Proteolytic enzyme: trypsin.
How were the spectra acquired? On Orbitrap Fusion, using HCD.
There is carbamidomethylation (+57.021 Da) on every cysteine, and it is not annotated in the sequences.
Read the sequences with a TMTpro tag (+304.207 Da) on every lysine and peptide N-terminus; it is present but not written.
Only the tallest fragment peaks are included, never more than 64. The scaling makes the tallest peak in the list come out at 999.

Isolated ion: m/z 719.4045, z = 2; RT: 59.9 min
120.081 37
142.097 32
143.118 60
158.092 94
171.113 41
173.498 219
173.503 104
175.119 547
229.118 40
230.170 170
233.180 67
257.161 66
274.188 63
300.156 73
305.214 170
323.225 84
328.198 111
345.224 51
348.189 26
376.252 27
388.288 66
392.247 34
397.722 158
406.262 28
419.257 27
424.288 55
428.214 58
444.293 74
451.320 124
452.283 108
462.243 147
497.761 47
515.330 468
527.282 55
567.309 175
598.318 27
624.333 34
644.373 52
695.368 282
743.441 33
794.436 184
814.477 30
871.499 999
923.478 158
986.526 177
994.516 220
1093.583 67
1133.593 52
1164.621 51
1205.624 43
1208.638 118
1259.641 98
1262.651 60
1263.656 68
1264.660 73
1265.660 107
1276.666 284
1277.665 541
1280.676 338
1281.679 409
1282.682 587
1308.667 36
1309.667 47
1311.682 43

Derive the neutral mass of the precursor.
1436.794 Da, the result of (m/z minus 1.00728) times 2.

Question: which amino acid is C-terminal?
Arginine (R)

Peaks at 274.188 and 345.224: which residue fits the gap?
The difference is 71.036, which corresponds to alanine (A), residue mass 71.037.

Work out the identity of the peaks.
y1: 175.119
y2: 274.188
y3: 345.224
y4: 444.293
y5: 515.330
y6: 644.373
y7: 743.441
y8: 814.477
y9: 871.499
y10: 986.526
b1: 452.283
b2: 567.309
b3: 624.333
b4: 695.368
b5: 794.436
b6: 923.478
b7: 994.516
b8: 1093.583
b9: 1164.621
y1-NH3: 158.092
y2-NH3: 257.161
y3-NH3: 328.198
a1: 424.288
int. AV-CO: 143.118
int. AV: 171.113
int. VE: 229.118
int. AVE: 300.156
Imm-F: 120.081
tag ion: 305.214

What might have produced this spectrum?
FDGAVEAVAVR
Est. probability: 99%

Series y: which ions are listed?
y1, y2, y3, y4, y5, y6, y7, y8, y9 and y10.

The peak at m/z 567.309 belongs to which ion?
The m/z 567.309 peak is b2, meaning the first 2 residues (FD), charge 1+.

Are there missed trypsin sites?
None.